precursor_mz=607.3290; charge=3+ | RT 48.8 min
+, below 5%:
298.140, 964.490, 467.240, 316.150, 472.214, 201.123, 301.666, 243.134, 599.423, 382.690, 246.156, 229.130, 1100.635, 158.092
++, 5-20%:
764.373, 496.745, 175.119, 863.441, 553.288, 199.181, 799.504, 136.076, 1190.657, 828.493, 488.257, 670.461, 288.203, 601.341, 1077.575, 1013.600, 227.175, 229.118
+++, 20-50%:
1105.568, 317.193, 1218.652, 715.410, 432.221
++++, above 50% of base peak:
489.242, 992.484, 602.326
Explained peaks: 136.08 -> immonium Y; 158.09 -> y1-NH3; 175.12 -> y1; 199.18 -> LL-CO internal; 201.12 -> EV-CO internal; 227.18 -> LL internal; 229.12 -> EV internal; 229.13 -> y2-NH3; 243.13 -> EL internal; 246.16 -> y2; 298.14 -> PAE internal; 301.67 -> y6++; 317.19 -> y3; 382.69 -> b6++; 432.22 -> y4; 467.24 -> b3; 472.21 -> y5-NH3; 489.24 -> y5; 496.75 -> b8++; 553.29 -> b9++; 602.33 -> y6; 715.41 -> y7; 764.37 -> b6; 828.49 -> y8; 863.44 -> b7; 964.49 -> a8; 992.48 -> b8; 1077.58 -> a9; 1105.57 -> b9; 1190.66 -> a10; 1218.65 -> b10
Rank 1: FYRPAEVELLIGN(deam)AAR (99%)
Modifications: deamidation on N13; Chemical formula: C83H130N22O24; Calculated monoisotopic mass: 1818.9628 Da; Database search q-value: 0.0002; Species: Cupriavidus necator; Measured neutral mass: 1818.965 Da; Order taken from the database: F1-R3, P4-E6

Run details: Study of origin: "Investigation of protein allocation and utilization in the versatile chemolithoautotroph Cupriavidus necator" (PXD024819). The sample under study is from Cupriavidus necator H16. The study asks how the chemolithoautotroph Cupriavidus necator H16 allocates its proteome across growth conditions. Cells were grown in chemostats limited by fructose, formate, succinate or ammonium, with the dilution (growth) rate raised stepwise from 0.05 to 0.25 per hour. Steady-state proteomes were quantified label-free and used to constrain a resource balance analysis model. Recorded for this sample: strain: H16 (DSM 428); genome: GCA_000009285.2; material: whole cells; setting: chemostat steady state; medium: minimal medium, ammonium limitation (fructose carbon source); dilution rate: 0.20 per hour. Protein cleavage by trypsin. Setup: Q Exactive HF, HCD.